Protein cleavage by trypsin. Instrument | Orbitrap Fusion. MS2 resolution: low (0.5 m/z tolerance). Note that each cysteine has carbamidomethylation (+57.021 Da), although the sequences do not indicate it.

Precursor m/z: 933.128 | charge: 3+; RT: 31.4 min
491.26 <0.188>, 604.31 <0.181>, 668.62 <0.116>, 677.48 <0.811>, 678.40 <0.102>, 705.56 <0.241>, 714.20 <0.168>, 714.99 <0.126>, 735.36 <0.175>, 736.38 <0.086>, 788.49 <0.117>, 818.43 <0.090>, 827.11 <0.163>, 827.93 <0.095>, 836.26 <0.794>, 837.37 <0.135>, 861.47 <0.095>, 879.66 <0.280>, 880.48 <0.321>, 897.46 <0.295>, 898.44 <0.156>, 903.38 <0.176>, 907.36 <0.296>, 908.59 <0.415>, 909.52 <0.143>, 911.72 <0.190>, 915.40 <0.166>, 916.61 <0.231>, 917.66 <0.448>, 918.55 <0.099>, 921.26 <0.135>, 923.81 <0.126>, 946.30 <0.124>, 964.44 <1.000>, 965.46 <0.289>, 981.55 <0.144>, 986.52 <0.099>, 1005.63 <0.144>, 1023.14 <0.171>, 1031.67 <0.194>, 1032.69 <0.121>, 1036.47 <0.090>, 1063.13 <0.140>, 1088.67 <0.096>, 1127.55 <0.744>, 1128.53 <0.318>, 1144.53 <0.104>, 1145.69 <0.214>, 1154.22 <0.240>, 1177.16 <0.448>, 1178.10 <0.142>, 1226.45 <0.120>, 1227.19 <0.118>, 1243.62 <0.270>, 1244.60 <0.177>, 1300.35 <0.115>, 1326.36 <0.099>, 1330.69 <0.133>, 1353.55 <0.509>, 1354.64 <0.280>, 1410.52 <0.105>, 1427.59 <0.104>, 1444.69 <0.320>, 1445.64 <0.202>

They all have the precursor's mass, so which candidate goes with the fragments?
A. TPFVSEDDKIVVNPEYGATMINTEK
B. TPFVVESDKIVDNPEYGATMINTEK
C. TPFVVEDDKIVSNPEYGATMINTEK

C fits best. How many b and y ions does each candidate match? 20 for A, 22 for B and 27 for C.

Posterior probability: 0.99
Assignments: 964.44 [y9+] | 677.48 [y12++] | 836.26 [y7+ or b15++] | 1127.55 [y10+] | 1353.55 [y12+] | 917.66 [b16++] | 1177.16 [y21++] | 908.59 [b16-H2O++] | 1444.69 [b13+] | 1128.53 [y10+ 13C] | 907.36 [y8+] | 965.46 [y9+ 13C] | 1354.64 [y12+ 13C] | 1243.62 [b11+] | 1154.22 [b21++] | 1445.64 [b13+ 13C] | 491.26 [y4+] | 604.31 [y5+] | 1244.60 [b11+ 13C] | 903.38 [b8+] | 735.36 [y6+] | 1023.14 [b19-H2O++] | 981.55 [b18++] | 1005.63 [y18++] | 1063.13 [y19++] | 1330.69 [b12+] | 788.49 [b7+] | 1300.35 [y23++] | 1144.53 [b10+] | 1326.36 [b24++] | 1088.67 [b20-H2O++] | 736.38 [y6+ 13C]